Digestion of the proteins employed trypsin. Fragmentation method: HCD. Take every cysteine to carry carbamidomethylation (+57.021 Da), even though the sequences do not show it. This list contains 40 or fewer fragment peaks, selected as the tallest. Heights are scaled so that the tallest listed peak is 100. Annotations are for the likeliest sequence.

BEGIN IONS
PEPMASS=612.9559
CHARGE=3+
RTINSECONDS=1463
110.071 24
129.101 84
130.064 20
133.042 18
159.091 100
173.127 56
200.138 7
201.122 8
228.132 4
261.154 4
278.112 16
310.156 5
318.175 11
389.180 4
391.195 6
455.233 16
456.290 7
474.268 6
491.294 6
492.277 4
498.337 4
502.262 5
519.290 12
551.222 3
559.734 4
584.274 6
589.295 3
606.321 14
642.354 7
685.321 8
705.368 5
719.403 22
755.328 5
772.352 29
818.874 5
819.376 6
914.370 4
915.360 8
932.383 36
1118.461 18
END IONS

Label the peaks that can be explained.
immonium H 110.071, y1-18 129.101, immonium C(cam) 133.042, immonium W 159.091, a2 173.127, NI-28 internal 200.138, b2 201.122, NI internal 228.132, y2 261.154, YN internal 278.112, y3 318.175, YNI internal 391.195, y4 455.233, b4-18 474.268, b4 492.277, IKYN internal 519.290, y9-17^2 551.222, y9^2 559.734, y5 584.274, b5-17 589.295, b5 606.321, y6 685.321, b6 719.403, y7-17 755.328, y7 772.352, y13^2 818.874, y13^2+i 819.376, y8-18 914.370, y8-17 915.360, y8 932.383, y9 1118.461

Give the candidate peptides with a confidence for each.
SIKYNIWCSTEHGNK (almost certain)

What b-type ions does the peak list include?
b2, b4, b5 and b6.

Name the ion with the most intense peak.
mz=159.091; ion=immonium W; description=the immonium ion of tryptophan

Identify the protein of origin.
YTH domain-containing family protein 2 (YTHDF2, Q9Y5A9), residues 426 to 440.

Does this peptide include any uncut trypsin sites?
The missed-cleavage count is 1, with no cut after K3.